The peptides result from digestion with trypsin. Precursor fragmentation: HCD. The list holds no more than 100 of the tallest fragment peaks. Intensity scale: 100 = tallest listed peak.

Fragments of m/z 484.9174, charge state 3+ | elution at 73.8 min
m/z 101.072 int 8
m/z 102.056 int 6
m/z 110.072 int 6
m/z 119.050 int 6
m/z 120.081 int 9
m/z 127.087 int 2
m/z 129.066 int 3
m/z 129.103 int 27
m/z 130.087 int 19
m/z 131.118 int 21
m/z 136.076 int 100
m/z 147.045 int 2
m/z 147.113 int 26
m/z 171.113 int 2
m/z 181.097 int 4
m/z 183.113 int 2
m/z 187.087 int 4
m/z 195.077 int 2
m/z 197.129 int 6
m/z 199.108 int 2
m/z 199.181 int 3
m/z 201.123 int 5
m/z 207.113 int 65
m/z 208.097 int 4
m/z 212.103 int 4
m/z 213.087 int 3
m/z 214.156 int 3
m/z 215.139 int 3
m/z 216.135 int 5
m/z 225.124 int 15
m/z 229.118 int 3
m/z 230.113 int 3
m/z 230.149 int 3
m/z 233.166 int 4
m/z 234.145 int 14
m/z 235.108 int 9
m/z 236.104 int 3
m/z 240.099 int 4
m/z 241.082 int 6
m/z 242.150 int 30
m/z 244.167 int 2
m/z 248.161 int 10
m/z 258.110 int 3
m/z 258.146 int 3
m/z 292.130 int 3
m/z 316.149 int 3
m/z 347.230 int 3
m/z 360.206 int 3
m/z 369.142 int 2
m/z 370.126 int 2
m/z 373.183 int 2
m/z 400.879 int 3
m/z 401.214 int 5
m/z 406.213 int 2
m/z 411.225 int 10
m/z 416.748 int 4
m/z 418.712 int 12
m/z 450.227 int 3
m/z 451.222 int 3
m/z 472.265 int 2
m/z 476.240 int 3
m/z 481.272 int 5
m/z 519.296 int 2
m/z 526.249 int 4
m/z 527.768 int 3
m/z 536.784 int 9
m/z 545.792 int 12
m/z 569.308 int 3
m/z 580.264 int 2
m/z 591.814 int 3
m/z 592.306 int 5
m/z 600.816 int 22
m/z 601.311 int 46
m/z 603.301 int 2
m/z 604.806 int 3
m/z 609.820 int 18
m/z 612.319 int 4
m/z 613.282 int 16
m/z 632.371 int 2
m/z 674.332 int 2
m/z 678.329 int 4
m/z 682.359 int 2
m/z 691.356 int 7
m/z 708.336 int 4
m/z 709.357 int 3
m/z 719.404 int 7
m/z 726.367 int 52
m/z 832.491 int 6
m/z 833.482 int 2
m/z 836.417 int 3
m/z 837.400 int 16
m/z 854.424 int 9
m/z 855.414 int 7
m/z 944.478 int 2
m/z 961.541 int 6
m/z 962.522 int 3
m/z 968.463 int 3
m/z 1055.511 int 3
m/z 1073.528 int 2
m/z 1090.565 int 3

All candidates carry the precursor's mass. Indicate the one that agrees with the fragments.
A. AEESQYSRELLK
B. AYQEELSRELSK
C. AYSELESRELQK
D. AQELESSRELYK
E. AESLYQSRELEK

Candidate B: AYQEELSRELSK. Matches (b and y ions) = 2 for A, 15 for B, 4 for C, 3 for D and 2 for E.

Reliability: secure
Assigned peaks: 101.072 Q immonium | 102.056 E immonium | 129.103 y1-H2O+ | 130.087 y1-NH3+ | 136.076 Y immonium | 147.113 y1+ | 183.113 int LS-H2O | 201.123 int LS | 207.113 a2+ | 216.135 y2-H2O+ | 230.113 int QE-CO | 234.145 y2+ | 235.108 b2+ | 240.099 int QE-H2O | 258.110 int QE | 292.130 int YQ | 347.230 y3+ | 360.206 y6++ | 373.183 int SRE | 416.748 y7++ | 472.265 y8-H2O++ | 481.272 y8++ | 536.784 y9-H2O++ | 545.792 y9++ | 600.816 y10-H2O++ | 601.311 y10-NH3++ | 609.820 y10++ | 632.371 y5+ | 691.356 y11++ | 719.404 y6+ | 832.491 y7+ | 961.541 y8+ | 1090.565 y9+